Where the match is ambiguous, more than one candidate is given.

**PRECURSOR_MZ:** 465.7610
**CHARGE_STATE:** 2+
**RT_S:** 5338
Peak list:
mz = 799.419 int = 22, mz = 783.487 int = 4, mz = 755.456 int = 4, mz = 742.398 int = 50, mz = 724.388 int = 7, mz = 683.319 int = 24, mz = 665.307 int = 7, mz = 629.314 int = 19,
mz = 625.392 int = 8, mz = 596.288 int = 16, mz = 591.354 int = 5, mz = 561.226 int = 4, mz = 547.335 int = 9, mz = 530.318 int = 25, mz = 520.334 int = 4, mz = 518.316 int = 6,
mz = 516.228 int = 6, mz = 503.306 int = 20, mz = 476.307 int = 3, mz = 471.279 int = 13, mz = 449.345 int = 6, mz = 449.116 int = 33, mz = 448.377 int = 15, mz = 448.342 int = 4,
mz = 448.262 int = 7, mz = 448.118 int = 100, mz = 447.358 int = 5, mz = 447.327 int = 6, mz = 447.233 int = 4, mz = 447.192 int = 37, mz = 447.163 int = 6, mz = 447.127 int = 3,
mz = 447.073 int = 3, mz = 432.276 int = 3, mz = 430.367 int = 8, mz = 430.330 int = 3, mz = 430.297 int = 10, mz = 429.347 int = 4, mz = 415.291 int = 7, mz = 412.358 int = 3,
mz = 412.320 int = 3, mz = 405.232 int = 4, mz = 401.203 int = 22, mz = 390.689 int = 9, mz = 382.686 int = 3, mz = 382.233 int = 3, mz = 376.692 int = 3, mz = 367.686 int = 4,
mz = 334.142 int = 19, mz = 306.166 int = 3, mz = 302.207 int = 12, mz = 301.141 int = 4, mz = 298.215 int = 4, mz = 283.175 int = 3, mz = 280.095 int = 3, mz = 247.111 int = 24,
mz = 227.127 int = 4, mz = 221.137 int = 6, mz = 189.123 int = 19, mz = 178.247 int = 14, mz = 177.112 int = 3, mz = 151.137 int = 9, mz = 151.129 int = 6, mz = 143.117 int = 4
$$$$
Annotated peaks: y2 +GL at 189.123; y3 +L at 302.207; y4 +L at 415.291; y5 +D at 530.318; b4 at 401.203; b5 +D at 516.228; b6 +L at 629.314; b7 +L at 742.398; b8 +G at 799.419; b7-H2O at 724.388
Proposed peptide: SLAEDLLGL
Probability: 40%
Next best: IAESDILVA [10%]; another sequence or form [50%]
The evidence is split between these peptides.
Neutral mass: 929.507 Da

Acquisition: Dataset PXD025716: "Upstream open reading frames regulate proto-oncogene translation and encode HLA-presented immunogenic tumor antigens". Species sampled: Homo sapiens. Sample details: material: CD34-enriched hematopoietic progenitor cells from mobilized blood; clinical group: benign (no hematological malignancy); extract: HLA class I peptides (W6/32 immunoaffinity); method: nano-LC-MS/MS, Orbitrap Fusion Lumos, CID, positive. These peptides were analyzed without prior protease digestion. For these spectra the fragmentation method was CID.